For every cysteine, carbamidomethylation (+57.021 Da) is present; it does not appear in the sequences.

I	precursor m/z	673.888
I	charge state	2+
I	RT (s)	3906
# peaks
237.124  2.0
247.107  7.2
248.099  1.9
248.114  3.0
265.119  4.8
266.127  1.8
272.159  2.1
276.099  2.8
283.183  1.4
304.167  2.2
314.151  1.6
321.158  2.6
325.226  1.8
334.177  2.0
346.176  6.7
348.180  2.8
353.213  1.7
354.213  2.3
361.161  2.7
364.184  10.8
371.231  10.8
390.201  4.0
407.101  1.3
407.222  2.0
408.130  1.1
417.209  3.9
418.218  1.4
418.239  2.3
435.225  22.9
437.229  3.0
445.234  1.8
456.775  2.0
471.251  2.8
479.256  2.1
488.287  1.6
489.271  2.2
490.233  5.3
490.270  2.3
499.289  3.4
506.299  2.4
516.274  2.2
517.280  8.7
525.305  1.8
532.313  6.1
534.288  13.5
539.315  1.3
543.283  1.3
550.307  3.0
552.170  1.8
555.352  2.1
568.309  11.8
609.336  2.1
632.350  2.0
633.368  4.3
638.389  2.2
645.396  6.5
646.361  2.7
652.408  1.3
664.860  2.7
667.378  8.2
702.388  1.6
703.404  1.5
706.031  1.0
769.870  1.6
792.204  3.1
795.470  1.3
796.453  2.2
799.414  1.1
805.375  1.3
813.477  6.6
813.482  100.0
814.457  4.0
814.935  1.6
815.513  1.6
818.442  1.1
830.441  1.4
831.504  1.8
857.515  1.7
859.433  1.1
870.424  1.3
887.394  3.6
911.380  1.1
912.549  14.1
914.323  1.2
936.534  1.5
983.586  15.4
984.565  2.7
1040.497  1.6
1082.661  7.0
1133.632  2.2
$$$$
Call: YTVAVPALTNAVK [very high]
Modifications: none
Formula: C62H103N15O18
Calculated monoisotopic mass: 1345.7606 Da
Bond coverage: 6 of 12
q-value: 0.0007
From protein: RagB/SusD domain protein (Fjoh_2044, A5FI96)
Protein positions: 114-126
Measured neutral mass: 1345.761 Da
Cleavage: one end was not made by the enzyme
Assigned peaks:
813.48 y8+
435.23 b4+
983.59 y10+
912.55 y9+
534.29 b5+
568.31 internal PALTNA
371.23 internal TVAV
364.18 b3+
247.11 b2-H2O+
1082.66 y11+
346.18 b3-H2O+
645.40 y6+
532.31 y5+
265.12 b2+
417.21 b4-H2O+
506.30 a5+
516.27 b5-H2O+
796.45 y8-NH3+
272.16 internal TVA
456.78 y9++
237.12 a2+
702.39 b7+
795.47 y8-H2O+

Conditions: Sampled organism(s): Flavobacterium johnsoniae. Sample details: medium: CYE medium. Digestion was done with trypsin. Spectra were acquired on timsTOF Pro.